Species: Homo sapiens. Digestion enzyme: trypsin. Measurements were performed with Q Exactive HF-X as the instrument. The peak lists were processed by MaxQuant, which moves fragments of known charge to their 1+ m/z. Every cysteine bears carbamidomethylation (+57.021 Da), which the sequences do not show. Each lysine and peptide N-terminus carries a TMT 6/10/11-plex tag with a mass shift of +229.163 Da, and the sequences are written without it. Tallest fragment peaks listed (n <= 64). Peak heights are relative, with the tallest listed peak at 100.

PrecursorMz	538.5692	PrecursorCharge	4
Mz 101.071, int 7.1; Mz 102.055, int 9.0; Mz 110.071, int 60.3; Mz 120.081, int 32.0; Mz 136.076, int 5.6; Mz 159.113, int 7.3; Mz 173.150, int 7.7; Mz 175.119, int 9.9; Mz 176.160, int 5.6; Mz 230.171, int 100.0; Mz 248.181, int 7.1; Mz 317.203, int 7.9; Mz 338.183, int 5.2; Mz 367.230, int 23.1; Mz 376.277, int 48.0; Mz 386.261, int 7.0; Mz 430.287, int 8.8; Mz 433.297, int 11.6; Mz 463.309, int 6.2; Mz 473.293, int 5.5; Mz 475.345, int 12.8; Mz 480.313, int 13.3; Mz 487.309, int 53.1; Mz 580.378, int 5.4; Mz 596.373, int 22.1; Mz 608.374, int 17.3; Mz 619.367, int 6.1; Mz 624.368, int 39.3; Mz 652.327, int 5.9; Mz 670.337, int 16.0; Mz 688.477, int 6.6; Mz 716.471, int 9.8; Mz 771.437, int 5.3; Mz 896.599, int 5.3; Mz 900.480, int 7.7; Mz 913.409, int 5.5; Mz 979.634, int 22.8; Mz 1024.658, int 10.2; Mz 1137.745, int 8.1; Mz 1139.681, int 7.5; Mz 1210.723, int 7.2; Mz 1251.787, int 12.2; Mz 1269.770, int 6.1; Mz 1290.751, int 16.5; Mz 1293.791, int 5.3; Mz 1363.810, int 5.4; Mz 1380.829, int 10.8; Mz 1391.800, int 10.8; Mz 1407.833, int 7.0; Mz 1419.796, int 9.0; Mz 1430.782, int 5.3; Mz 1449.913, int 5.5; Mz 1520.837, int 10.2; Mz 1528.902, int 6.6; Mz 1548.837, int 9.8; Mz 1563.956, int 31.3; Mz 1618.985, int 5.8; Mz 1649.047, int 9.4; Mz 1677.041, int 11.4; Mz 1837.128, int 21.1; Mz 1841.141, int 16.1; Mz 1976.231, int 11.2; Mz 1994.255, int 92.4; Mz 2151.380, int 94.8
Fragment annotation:
376.277,y1 +K
896.599,y3 +KY
1024.658,y4 +Q
1137.745,y5 +L
1251.787,y6 +N
1380.829,y7 +E
317.203,b1 +S
430.287,b2 +L
487.309,b3 +G
624.368,b4 +H
771.437,b5 +F
900.480,b6 +E
1363.810,y7-17
596.373,a4
101.071,Q immonium
102.055,E immonium
110.071,H immonium
120.081,F immonium
136.076,Y immonium
230.171,intact tag
Peptide: SLGHFENLQKYK
Conf.: 99%
Close rivals: none found
Modifications: only the fixed ones; Calculated mass: 2150.2457 Da; Matched intensity: 43%; Backbone bonds with an ion: 10 of 11; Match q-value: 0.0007; Protein: Cip1-interacting zinc finger protein (CIZ1, Q9ULV3); Organism: Homo sapiens; Precursor neutral mass: 2150.248 Da